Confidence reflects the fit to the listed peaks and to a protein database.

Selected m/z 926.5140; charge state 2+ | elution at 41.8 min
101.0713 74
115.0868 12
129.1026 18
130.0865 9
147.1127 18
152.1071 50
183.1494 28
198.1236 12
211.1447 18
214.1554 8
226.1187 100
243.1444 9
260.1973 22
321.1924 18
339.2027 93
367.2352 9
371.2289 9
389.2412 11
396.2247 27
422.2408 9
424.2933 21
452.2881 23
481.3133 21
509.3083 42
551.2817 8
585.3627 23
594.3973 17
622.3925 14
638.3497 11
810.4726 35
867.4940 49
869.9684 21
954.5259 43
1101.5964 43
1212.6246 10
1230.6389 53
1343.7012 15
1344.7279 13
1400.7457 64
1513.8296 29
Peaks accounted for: internal-PQ = 226.1187; b3 = 339.2027; immonium Q = 101.0713; y13 = 1400.7457; y11 = 1230.6389; y8 = 867.4940; y10 = 1101.5964; y9 = 954.5259; b5 = 509.3083; y7 = 810.4726; y14 = 1513.8296; a2 = 183.1494; internal-PQLG = 396.2247; y4 = 585.3627; b4 = 452.2881; y2 = 260.1973; y16(2+) = 869.9684; a4 = 424.2933; a5 = 481.3133; b2 = 211.1447; y1 = 147.1127; b3-18 = 321.1924; y1-18 = 129.1026; a6 = 594.3973; b6 = 622.3925; internal-PQ-28 = 198.1236; internal-PQLGIE = 638.3497; y3 = 389.2412; y11-18 = 1212.6246; y3-18 = 371.2289; internal-PGAK(+68.03) = 422.2408; y1-17 = 130.0865; internal-PGAK(+68.03)E = 551.2817
Proposed sequence: LPQLGIEFSGPGAK(+68.03)ELK
Conf.: 99%
PTMs: crotonylation on K14
Precursor mass error: -0.4 ppm
Explained intensity: 90%
Bond coverage: 14 of 16
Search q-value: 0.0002
Protein: Stringent starvation protein A (sspA, P0ACA5)
Observed mass: 1851.013 Da
Residues whose order the peaks leave open: P11-A13

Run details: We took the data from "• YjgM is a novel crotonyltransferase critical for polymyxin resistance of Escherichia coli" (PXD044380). The sample was taken from Escherichia coli. Whole-cell protein digested with trypsin; crotonyl-lysine peptides enriched with anti-crotonyl resin; nanoLC on a 15 cm C18 column with a 40 min gradient; NSI Q Exactive Plus MS/MS. Sample conditions: material: whole-cell protein; genotype: wild type; extract: crotonyl-lysine peptide enrichment. Peptides were produced with trypsin as the protease. Peptides were fragmented with HCD.